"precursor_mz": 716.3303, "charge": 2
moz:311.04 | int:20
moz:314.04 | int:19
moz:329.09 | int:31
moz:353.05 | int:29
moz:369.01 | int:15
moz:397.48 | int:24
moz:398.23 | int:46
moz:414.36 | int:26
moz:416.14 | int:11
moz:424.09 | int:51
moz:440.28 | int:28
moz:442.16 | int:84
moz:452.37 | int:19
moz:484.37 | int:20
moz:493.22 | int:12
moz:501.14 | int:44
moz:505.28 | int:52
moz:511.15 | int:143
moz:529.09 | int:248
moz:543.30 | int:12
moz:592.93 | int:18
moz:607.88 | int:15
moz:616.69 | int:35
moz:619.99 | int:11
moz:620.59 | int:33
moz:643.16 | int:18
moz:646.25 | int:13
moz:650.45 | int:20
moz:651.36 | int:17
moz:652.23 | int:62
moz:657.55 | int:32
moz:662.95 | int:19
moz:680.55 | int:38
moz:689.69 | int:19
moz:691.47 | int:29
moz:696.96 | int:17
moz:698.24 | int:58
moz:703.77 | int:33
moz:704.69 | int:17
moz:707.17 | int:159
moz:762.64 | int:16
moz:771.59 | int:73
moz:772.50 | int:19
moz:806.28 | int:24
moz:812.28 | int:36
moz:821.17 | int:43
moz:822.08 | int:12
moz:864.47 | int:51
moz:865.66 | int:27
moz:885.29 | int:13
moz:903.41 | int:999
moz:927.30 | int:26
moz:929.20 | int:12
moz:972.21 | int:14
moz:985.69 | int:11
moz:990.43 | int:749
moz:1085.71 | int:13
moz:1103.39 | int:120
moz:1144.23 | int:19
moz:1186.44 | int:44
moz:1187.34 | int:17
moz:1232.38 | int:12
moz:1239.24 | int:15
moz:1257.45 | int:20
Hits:
#1 GAAELSPDADGC[+57.0215]LR, confident
Calculated mass: 1430.6460 Da; Precursor error: +0.0 ppm; Bond coverage: 10 of 13; Measured neutral mass: 1430.646 Da; Residues whose order the peaks leave open: G1-A2, G11-L13
Marked peaks:
505.28 → y4
691.47 → y6
806.28 → y7
903.41 → y8
990.43 → y9
1103.39 → y10
616.69 → y11++
652.23 → y12++
329.09 → b4
442.16 → b5
529.09 → b6
812.28 → b9
927.30 → b10
1257.45 → b13
311.04 → b4-H2O
424.09 → b5-H2O
511.15 → b6-H2O
414.36 → a5
501.14 → a6
707.17 → p-H2O++

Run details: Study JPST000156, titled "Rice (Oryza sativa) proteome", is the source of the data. The material is from Oryza sativa. The sample: material: undifferentiated cultured cells; extract: tryptic digest; fraction: SCX fraction 2. The proteins underwent trypsin digestion. The mass spectrometer was LTQ Orbitrap. The fragment scans are low resolution (about ±0.5 m/z).